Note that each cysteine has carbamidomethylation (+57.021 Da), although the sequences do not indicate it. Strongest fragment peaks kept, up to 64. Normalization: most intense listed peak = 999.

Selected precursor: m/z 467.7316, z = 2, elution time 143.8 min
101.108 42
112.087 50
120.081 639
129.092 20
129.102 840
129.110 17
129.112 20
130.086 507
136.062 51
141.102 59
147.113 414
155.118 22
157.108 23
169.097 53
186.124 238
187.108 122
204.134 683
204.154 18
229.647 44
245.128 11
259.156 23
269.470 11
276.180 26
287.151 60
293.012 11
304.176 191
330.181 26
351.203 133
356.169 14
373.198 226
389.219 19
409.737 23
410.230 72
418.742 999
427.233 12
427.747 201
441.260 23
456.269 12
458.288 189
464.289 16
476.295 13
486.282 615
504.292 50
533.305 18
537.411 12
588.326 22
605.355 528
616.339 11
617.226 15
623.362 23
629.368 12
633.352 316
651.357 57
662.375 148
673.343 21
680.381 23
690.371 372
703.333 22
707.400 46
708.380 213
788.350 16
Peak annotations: imm K 101.108, imm R-17 112.087, imm F 120.081, y1-18 129.102, a1 129.112, y1-17 130.086, y1 147.113, y2-18 186.124, y2-17 187.108, y2 204.134, a2 276.180, b2-17 287.151, b2 304.176, y3 351.203, b3-98 373.198, prec-98^2+ 418.742, y4 464.289, b4-98 486.282, y5-98 533.305, b5-98 633.352, y6-98 680.381, b6-98 690.371, b6 788.350
First choice: RFS[Phospho]LFGK (95%)
Modified residues: phosphorylation on S3
Calculated monoisotopic mass: 933.4474 Da
Precursor mass error: +1.4 ppm
Share of listed intensity explained: 75%
Bonds covered: 5 of 6
Residues whose order the peaks leave open: R1-F2

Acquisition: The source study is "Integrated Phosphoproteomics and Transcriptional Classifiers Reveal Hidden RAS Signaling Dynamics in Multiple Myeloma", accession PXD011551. Sampled organism(s): Homo sapiens. The sample: health: multiple myeloma; strain: AMO-1; extract: phosphopeptide enrichment (Fe3+-IMAC). Proteolysis: trypsin. Spectra from Q Exactive Plus, fragmentation method HCD.